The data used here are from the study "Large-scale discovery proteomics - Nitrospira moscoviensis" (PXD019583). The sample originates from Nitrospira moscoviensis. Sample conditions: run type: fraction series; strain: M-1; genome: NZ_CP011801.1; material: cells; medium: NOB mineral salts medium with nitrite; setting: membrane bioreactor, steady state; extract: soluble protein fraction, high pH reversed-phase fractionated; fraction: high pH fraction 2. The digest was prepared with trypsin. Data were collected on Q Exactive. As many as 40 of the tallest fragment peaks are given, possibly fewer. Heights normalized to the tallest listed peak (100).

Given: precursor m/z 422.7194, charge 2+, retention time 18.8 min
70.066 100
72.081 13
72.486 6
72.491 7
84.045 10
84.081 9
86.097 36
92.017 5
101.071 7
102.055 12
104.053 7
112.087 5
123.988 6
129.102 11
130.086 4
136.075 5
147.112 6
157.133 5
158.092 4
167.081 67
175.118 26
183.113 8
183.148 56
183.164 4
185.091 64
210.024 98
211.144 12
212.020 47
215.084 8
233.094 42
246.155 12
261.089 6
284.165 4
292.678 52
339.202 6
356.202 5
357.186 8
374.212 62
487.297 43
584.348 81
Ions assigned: 175.12 [y1 +R] | 246.16 [y2 +A] | 374.21 [y3 +Q] | 487.30 [y4 +I] | 584.35 [y5 +P] | 292.68 [y5 2+] | 261.09 [b2 +EM] | 158.09 [y1-NH3] | 356.20 [y3-H2O] | 357.19 [y3-NH3] | 284.17 [y5-NH3 2+] | 102.06 [a1] | 233.09 [a2] | 183.15 [int(PI-CO)] | 211.14 [int(PI)] | 339.20 [int(PIQ)] | 70.07 [imm. P] | 84.05 [imm. E-H2O] | 86.10 [imm. L/I] | 101.07 [imm. Q] | 104.05 [imm. M] | 112.09 [imm. R-NH3]
Assignment: EMPIQAR
ID confidence: firm, 99%
Mods: none | Calculated monoisotopic mass: 843.4273 Da | Mass error: -3.6 ppm | Intensity explained: 61% | Backbone bonds with an ion: 5 of 6 | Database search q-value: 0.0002 | Observed mass: 843.424 Da | Order taken from the database: E1-M2